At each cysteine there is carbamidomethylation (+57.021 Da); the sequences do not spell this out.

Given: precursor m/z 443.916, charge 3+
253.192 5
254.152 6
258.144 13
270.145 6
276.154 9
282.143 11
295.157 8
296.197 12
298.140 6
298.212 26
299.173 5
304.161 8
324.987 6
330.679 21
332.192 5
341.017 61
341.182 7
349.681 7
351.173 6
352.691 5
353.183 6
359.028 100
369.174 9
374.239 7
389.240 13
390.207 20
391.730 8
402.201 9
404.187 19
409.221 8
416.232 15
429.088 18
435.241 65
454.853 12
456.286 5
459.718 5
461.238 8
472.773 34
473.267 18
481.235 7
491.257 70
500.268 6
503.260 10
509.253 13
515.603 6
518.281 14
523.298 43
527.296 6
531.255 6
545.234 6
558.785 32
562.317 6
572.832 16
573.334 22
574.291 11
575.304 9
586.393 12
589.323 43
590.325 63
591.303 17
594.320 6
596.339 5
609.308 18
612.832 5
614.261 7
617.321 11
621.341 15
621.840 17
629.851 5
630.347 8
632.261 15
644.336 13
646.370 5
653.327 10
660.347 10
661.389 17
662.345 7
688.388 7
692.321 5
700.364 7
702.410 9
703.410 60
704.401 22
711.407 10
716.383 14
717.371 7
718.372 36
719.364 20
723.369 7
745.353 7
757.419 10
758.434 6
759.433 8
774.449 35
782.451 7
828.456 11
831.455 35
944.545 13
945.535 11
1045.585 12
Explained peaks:
| m/z | ion |
|---|---|
| 332.192 | y3 +NAK |
| 461.238 | y4 +E |
| 589.323 | y5 +K |
| 718.372 | y6 +E |
| 831.455 | y7 +L |
| 416.232 | y7++ |
| 944.545 | y8 +L |
| 472.773 | y8++ |
| 1045.585 | y9 +T |
| 523.298 | y9++ |
| 572.832 | y10++ +V |
| 629.851 | y11++ +N |
| 700.364 | y6-H2O |
| 351.173 | y6-NH3++ |
| 621.341 | y11-NH3++ |
| 369.174 | b4-NH3 |
| 500.268 | internal-LEKE |
| 573.334 | y10++ isotope |
| 621.840 | y11-NH3++ isotope |
Possible sequences:
1. ANVTLLEKENAK (99%)
Modifications: none
Theoretical neutral mass: 1328.7300 Da
Backbone bonds with an ion: 9 of 11
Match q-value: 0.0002
Measured neutral mass: 1328.726 Da

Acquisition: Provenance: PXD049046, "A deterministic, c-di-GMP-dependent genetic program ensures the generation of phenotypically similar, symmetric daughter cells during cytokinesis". The sample derives from Myxococcus xanthus. Sample details: material: cells; treatment: biotin 100 µM and cephalexin 35 µg/ml; time: 4 h; medium: 1% CTT liquid medium; extract: streptavidin enrichment of biotinylated proteins, on-bead tryptic digest. The proteins were cleaved with trypsin. These are HCD spectra acquired on Orbitrap Exploris 480.